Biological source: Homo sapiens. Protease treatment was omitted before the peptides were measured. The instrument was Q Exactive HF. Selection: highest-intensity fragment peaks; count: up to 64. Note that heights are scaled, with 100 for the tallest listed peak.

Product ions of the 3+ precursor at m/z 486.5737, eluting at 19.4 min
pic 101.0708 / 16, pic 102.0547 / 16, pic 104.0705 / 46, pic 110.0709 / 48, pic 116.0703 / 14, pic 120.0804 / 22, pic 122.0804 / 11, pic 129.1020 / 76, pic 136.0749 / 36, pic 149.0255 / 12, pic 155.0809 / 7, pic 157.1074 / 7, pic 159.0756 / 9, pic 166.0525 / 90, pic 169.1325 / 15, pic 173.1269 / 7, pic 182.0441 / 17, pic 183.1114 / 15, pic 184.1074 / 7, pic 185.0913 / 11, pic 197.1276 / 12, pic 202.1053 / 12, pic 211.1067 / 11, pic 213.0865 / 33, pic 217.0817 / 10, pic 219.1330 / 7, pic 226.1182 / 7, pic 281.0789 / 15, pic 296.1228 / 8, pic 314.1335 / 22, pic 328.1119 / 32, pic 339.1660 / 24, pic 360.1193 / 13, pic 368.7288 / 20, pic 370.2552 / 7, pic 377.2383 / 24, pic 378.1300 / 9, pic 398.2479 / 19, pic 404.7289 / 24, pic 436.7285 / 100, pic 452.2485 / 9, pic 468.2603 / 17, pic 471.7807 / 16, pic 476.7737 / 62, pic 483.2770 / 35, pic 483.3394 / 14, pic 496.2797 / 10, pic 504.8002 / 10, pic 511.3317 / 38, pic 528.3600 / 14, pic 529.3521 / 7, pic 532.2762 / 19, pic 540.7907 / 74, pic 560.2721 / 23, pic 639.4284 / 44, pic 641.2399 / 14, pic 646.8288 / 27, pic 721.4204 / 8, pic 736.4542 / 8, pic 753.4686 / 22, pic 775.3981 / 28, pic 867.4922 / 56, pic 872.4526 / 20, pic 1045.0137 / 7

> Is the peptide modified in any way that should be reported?
Yes. Present: oxidation on M12.

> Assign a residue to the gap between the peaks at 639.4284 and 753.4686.
Taking the difference yields 114.0402, in agreement with asparagine (N), residue mass 114.0429.

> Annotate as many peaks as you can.
166.0525  y(1) +M(+15.99)
281.0789  y(2) +D
378.1300  y(3) +P
398.2479  b(3) +RQI
511.3317  b(4) +L
639.4284  b(5) +K
753.4686  b(6) +N
377.2383  b(6)(2+)
483.2770  b(8)(2+) +PD
540.7907  b(9)(2+) +D
646.8288  b(11)(2+) +PD
102.0547  y(1)-64
217.0817  y(2)-64
314.1335  y(3)-64
360.1193  y(3)-18
641.2399  y(6)-64
368.7288  b(6)-17(2+)
532.2762  b(9)-17(2+)
370.2552  a(3)
483.3394  a(4)
328.1119  internal-PDD
101.0708  Imm-Q

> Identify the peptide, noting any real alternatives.
1. RQILKNPDDPDM(+15.99), confident

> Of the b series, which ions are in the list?
b3, b4, b5, b6, b8, b9 and b11.

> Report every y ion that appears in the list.
y1, y2 and y3.

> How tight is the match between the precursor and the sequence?
The error is +0.9 ppm, given a calculated m/z of 486.5733.